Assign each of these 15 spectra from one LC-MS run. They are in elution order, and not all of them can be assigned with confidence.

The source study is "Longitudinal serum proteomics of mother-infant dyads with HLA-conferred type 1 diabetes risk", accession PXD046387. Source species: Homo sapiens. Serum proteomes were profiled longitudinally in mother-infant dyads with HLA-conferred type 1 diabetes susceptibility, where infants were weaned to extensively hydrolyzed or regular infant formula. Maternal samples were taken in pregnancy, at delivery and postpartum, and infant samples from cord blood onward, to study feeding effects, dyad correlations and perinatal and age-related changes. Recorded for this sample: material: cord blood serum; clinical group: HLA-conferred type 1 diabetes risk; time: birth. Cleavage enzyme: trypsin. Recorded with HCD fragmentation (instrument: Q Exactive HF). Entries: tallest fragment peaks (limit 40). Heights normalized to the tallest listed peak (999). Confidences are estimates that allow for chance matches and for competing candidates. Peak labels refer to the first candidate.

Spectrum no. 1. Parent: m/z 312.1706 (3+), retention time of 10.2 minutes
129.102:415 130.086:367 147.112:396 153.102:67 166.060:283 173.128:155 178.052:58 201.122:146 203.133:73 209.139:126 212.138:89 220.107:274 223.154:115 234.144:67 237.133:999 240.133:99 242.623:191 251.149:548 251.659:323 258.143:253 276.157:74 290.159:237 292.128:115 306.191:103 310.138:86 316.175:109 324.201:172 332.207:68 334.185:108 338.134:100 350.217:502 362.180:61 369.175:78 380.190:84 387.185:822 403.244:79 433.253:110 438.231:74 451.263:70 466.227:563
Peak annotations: 147.112: y1, 258.143: y2, 387.185: y3, 242.623: y4²⁺, 237.133: b2, 350.217: b3, 451.263: b4, 129.102: y1-H2O, 130.086: y1-NH3, 240.133: y2-H2O, 369.175: y3-H2O, 466.227: y4-H2O, 332.207: b3-H2O, 433.253: b4-H2O, 209.139: a2, 223.154: int. HL-CO, 251.149: int. HL, 338.134: int. PEE[-18.0106]
Likeliest peptide: VHLTPEE[-18.0106]K, 0.70; alternatively VHLTPE[-18.0106]EK, 0.20
Localization is not certain.

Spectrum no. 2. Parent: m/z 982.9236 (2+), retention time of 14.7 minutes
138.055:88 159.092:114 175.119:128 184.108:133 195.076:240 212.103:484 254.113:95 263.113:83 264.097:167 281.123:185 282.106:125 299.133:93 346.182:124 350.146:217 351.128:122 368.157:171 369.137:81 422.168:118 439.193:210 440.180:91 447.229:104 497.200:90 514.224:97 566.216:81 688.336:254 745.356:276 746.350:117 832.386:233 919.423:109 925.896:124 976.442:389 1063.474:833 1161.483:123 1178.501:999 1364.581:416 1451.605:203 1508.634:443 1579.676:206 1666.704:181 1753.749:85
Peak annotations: 175.119: y1, 346.182: y3, 447.229: y4, 688.336: y7, 745.356: y8, 832.386: y9, 919.423: y10, 976.442: y11, 1063.474: y12, 1178.501: y13, 1364.581: y14, 1451.605: y15, 1508.634: y16, 1579.676: y17, 1666.704: y18, 1753.749: y19, 925.896: y20²⁺, 212.103: b2, 299.133: b3, 514.224: b6, 1161.483: y13-NH3, 195.076: b2-NH3, 281.123: b3-H2O, 282.106: b3-NH3, 368.157: b4-H2O, 369.137: b4-NH3, 439.193: b5-H2O, 440.180: b5-NH3, 497.200: b6-NH3, 184.108: a2, 159.092: W immonium
Likeliest peptide: NPSSAGSWN[+0.9840]SGSSGPGSTGNR, 0.99
PTMs: deamidation on N9
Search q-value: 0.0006
Organism: Homo sapiens
Order not fixed by the main ion series: P15-S17, G19-N20

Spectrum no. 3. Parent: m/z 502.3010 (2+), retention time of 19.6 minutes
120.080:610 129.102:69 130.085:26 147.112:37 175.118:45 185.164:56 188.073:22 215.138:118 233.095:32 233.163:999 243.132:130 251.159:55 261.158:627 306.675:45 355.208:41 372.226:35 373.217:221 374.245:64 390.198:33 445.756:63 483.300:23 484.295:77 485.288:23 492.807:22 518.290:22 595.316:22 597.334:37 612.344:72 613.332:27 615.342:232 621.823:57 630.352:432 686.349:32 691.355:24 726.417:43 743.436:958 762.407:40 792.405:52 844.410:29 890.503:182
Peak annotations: 175.118: y1, 630.352: y5, 743.436: y6, 372.226: y6²⁺, 890.503: y7, 445.756: y7²⁺, 261.158: b2, 374.245: b3, 615.342: b5, 612.344: y5-H2O, 613.332: y5-NH3, 306.675: y5-H2O²⁺, 726.417: y6-NH3, 597.334: b5-H2O, 233.163: a2, 215.138: int. IT, 120.080: F immonium
Likeliest peptide: LFIP[+15.9949]QITR, 0.70

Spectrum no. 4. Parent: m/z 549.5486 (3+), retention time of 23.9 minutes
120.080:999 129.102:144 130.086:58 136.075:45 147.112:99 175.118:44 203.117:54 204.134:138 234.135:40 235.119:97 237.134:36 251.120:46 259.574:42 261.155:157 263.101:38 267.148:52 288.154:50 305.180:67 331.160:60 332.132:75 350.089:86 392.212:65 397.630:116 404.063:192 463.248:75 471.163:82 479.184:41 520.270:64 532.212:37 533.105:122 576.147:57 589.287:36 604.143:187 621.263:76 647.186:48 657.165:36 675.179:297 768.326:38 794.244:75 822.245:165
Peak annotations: no ion series assigned
Likeliest peptide: none found

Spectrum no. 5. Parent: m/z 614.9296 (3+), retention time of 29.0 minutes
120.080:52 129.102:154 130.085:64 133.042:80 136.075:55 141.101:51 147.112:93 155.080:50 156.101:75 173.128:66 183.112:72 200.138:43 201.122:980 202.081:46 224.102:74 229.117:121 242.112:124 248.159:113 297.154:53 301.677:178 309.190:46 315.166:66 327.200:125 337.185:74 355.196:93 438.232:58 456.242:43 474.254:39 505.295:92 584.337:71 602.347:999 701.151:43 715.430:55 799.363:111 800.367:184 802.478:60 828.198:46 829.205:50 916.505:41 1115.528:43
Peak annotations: 147.112: y1, 248.159: y2, 505.295: y5, 602.347: y6, 301.677: y6²⁺, 715.430: y7, 916.505: y9, 229.117: b2, 828.198: b6, 129.102: y1-H2O, 130.085: y1-NH3, 584.337: y6-H2O, 201.122: a2, 155.080: int. PG, 202.081: int. NS, 224.102: int. PGS-H2O, 242.112: int. PGS, 297.154: int. NSL-H2O, 315.166: int. NSL, 355.196: int. SLPG, 456.242: int. PGSIT, 133.042: C(cam) immonium
Likeliest peptide: DIC[+57.0215]EEQVNSLPGSITK with an iron(III) ion in place of three protons (+52.911 Da); the site is not settled, 0.90
Organism: Homo sapiens

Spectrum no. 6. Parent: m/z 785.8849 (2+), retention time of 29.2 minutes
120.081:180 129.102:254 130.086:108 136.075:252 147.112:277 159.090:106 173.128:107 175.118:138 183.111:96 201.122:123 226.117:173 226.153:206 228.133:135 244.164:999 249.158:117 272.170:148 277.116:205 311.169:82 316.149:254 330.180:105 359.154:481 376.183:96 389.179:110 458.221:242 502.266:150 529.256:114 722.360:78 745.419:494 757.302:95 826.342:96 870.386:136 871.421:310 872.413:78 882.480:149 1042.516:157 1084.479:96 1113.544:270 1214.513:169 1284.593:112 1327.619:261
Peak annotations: 147.112: y1, 244.164: y2, 745.419: y7, 882.480: y8, 1042.516: y9, 1113.544: y10, 359.154: b3, 458.221: b4, 529.256: b5, 826.342: b7, 1214.513: b11, 1327.619: b12, 129.102: y1-H2O, 130.086: y1-NH3, 226.153: y2-H2O, 226.117: b2-H2O, 389.179: int. PGYA, 502.266: int. PGYAL, 136.075: Y immonium
Likeliest peptide: [+43.0058]-SIDVAC[+57.0215]HPGYALPK, 0.60

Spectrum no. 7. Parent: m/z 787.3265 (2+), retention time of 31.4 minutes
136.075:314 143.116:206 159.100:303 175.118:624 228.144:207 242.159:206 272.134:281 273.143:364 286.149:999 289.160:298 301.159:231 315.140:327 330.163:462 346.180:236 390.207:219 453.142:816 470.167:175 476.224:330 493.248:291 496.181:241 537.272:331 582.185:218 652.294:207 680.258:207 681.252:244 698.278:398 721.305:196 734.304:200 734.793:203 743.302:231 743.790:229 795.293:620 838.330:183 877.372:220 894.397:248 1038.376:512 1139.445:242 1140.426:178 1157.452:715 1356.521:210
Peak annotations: 175.118: y1, 289.160: y2, 390.207: y3, 537.272: y4, 652.294: y5, 894.397: y7, 272.134: y2-NH3, 877.372: y7-NH3, 143.116: a2
Likeliest peptide: GLIDEVNQDFTNR with an iron(III) ion in place of three protons (+52.911 Da); the site is not settled, 0.90
Organism: Homo sapiens

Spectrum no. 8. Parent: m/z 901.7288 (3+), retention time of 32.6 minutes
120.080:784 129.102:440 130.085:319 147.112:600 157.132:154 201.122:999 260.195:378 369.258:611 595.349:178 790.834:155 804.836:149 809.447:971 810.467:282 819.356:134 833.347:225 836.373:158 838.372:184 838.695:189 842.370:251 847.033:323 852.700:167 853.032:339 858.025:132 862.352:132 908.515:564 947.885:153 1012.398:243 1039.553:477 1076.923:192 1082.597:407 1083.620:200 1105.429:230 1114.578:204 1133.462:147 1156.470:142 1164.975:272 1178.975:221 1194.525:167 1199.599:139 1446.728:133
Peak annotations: 147.112: y1, 260.195: y2, 369.258: b3, 595.349: b5, 809.447: b7, 908.515: b8, 1039.553: b9, 129.102: y1-H2O, 130.085: y1-NH3, 120.080: F immonium
Likeliest peptide: LVRPEVDVMC[+57.0215]TAFHDNEETFLK plus an iron(III) ion in place of three protons (+52.911 Da), site not determined, 0.40

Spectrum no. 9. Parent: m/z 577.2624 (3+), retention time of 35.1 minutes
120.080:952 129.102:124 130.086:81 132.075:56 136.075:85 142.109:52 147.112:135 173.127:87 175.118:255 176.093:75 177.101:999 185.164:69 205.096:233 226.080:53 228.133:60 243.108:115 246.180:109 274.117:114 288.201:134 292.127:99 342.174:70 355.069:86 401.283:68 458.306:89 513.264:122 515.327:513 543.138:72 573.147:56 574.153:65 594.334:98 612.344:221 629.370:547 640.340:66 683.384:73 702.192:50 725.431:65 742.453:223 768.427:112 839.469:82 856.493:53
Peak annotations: 175.118: y1, 288.201: y2, 401.283: y3, 458.306: y4, 515.327: y5, 629.370: y6, 742.453: y7, 856.493: y8, 205.096: b2, 292.127: b3, 573.147: b5, 702.192: b6, 612.344: y6-NH3, 725.431: y7-NH3, 839.469: y8-NH3, 274.117: b3-H2O, 177.101: a2, 228.133: int. NL, 342.174: int. NLN, 120.080: F immonium
Likeliest peptide: GFSLDEATNLNGGLLR with an iron(III) ion in place of three protons (+52.911 Da) (unlocalised), 0.90
Organism: Homo sapiens

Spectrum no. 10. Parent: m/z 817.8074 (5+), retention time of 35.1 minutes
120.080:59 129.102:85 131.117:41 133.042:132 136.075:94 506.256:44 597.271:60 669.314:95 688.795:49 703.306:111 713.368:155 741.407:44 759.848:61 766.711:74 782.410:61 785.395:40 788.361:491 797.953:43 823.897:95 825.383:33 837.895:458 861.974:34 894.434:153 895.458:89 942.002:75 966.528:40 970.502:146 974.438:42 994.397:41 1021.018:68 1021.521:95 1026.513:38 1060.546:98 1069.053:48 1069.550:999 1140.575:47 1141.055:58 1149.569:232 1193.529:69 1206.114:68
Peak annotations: 741.407: y12²⁺, 797.953: y13²⁺, 861.974: y14²⁺, 942.002: y15²⁺, 970.502: y16²⁺, 1021.018: y17²⁺, 1069.550: y18²⁺, 713.368: y18³⁺, 1149.569: y19²⁺, 766.711: y19³⁺, 1206.114: y20²⁺, 1193.529: b12, 597.271: b12²⁺, 703.306: b14²⁺, 759.848: b15²⁺, 788.361: b16²⁺, 837.895: b17²⁺, 894.434: b18²⁺, 974.438: b19²⁺, 782.410: y6-NH3, 1060.546: y18-H2O²⁺, 1140.575: y19-H2O²⁺, 1141.055: y19-NH3²⁺, 133.042: C(cam) immonium, 1021.521: y17²⁺ iso1
Likeliest peptide: KAPDAGGC[+57.0215]LHADPDLGVLC[+57.0215]PTGC[+57.0215]QLQEALLQQ[+0.9840]ERPIR, 0.45; alternatively KAPDAGGC[+57.0215]LHADPDLGVLC[+57.0215]PTGC[+57.0215]QLQEALLQ[+0.9840]QERPIR, 0.20; alternatively KAPDAGGC[+57.0215]LHADPDLGVLC[+57.0215]PTGC[+57.0215]QLQ[+0.9840]EALLQQERPIR, 0.15
Localization is not certain.

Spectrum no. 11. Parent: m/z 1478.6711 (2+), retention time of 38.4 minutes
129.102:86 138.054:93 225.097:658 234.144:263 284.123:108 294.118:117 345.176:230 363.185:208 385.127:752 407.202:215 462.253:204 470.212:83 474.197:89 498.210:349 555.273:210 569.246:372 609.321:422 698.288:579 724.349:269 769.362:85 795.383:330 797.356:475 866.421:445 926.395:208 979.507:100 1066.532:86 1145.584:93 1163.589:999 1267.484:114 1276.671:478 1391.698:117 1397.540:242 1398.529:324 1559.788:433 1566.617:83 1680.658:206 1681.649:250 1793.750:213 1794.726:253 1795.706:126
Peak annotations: 234.144: y2, 363.185: y3, 462.253: y4, 609.321: y5, 724.349: y6, 795.383: y7, 866.421: y8, 979.507: y9, 1066.532: y10, 1163.589: y11, 1276.671: y12, 1391.698: y13, 1559.788: y15, 225.097: b2, 385.127: b3, 498.210: b4, 569.246: b5, 698.288: b6, 797.356: b7, 926.395: b8, 1397.540: b12, 1680.658: b15, 1793.750: b16, 129.102: y1-H2O, 345.176: y3-H2O, 1145.584: y11-H2O, 470.212: a4, 769.362: a7, 284.123: int. PAD, 474.197: int. C[+57.0215]IAE, 555.273: int. PSLAAD, 1681.649: b15 iso1
Likeliest peptide: SHC[+57.0215]IAEVEND[-18.0106]EMPADLPSLAADFVESK, 0.55; alternatively SHC[+57.0215]IAEVENDE[-18.0106]MPADLPSLAADFVESK, 0.15
Localization is not certain.

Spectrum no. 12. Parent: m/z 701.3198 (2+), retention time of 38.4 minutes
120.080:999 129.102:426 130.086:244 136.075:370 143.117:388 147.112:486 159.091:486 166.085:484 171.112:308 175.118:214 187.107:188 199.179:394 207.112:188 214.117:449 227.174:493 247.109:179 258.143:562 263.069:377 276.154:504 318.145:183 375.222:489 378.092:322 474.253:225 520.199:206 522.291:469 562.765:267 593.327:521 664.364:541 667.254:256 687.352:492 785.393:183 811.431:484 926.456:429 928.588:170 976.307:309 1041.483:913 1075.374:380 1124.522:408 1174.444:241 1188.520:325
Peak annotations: 147.112: y1, 276.154: y2, 375.222: y3, 522.291: y4, 593.327: y5, 664.364: y6, 811.431: y7, 926.456: y8, 1041.483: y9, 1188.520: y10, 214.117: b2, 129.102: y1-H2O, 130.086: y1-NH3, 258.143: y2-H2O, 1124.522: y10-CH4SO, 247.109: int. VM[+15.9949], 263.069: int. M[+15.9949]D, 378.092: int. M[+15.9949]DD, 120.080: F immonium
Likeliest peptide: [+43.0058]-AVM[+15.9949]DDFAAFVEK, 0.80

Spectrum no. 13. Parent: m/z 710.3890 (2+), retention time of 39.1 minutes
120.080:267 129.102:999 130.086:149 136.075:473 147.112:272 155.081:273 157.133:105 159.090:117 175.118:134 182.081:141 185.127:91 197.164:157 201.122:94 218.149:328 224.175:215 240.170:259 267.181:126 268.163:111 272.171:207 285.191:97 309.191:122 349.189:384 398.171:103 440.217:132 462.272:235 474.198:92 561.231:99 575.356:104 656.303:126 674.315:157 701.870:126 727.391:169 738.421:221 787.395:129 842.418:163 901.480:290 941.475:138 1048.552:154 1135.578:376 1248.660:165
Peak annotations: 147.112: y1, 218.149: y2, 349.189: y3, 462.272: y4, 575.356: y5, 738.421: y6, 901.480: y7, 1048.552: y8, 1135.578: y9, 1248.660: y10, 285.191: b2, 129.102: y1-H2O, 130.086: y1-NH3, 201.122: y2-NH3, 267.181: b2-H2O, 268.163: b2-NH3, 941.475: b7-NH3, 701.870: parent-NH3²⁺, 398.171: int. SFY, 440.217: int. YYL, 474.198: int. FYY, 561.231: int. SFYY, 120.080: F immonium, 136.075: Y immonium
Likeliest peptide: [+43.0058]-KLSFYYLIMAK, 0.90
PTMs: carbamylation on the N-terminus
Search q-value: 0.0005
Organism: Homo sapiens
Order not fixed by the main ion series: none

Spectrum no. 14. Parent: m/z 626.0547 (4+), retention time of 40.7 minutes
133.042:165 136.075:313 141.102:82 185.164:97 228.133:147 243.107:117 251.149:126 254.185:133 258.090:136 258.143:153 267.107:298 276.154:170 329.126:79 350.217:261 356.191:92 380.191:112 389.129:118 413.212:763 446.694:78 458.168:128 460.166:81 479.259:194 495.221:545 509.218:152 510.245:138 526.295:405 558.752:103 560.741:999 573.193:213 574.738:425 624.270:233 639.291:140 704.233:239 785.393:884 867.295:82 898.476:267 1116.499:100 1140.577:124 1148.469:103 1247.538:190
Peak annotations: 276.154: y2, 413.212: y3, 526.295: y4, 785.393: y6, 898.476: y7, 389.129: b3, 460.166: b4, 704.233: b6, 867.295: b7, 258.143: y2-H2O, 1148.469: b10-H2O, 1247.538: b11-H2O, 251.149: int. LH, 258.090: int. PC[+57.0215], 267.107: int. HE, 329.126: int. PC[+57.0215]A, 350.217: int. VLH, 380.191: int. LHE, 458.168: int. PC[+57.0215]AE, 479.259: int. VLHE, 510.245: int. C[+57.0215]VLH, 573.193: int. PC[+57.0215]AED, 133.042: C(cam) immonium, 136.075: Y immonium
Likeliest peptide: MPC[+57.0215]AEDYLSVVLN[-17.0265]QLC[+57.0215]VLHEK, 0.20; alternatively MPC[+57.0215]AEDYLSVVLNQ[-17.0265]LC[+57.0215]VLHEK, 0.05
Localization is not certain.

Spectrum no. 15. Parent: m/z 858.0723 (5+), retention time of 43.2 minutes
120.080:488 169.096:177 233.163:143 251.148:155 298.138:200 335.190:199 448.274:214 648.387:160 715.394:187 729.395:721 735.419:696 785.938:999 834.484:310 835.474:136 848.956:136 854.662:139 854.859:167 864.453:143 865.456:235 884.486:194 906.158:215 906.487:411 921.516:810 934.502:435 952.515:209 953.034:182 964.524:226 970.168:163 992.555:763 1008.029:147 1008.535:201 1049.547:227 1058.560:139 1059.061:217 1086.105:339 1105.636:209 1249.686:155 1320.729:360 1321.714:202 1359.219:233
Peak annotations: 335.190: y3, 448.274: y4, 648.387: y6, 735.419: y7, 834.484: y8, 921.516: y9, 992.555: y10, 1105.636: y11, 952.515: y18²⁺, 1086.105: y21²⁺, 906.158: y26³⁺, 865.456: b7, 964.524: b8, 1249.686: b11, 1320.729: b12, 729.395: b13²⁺, 785.938: b14²⁺, 934.502: b17²⁺, 1008.029: b18²⁺, 1058.560: b19²⁺, 864.453: b24³⁺, 1049.547: b19-H2O²⁺, 854.662: parent-NH3⁵⁺, 169.096: int. PA, 251.148: int. HL, 298.138: int. PAE, 120.080: F immonium, 854.859: parent-NH3⁵⁺ iso1, 906.487: y26³⁺ iso1, 1008.535: b18²⁺ iso1, 1059.061: b19²⁺ iso1
Likeliest peptide: LLS[+27.9949]HC[+57.0215]LLVTLAAHLPAEFTPAVHASLDKFLASVSTVLTSK, 0.35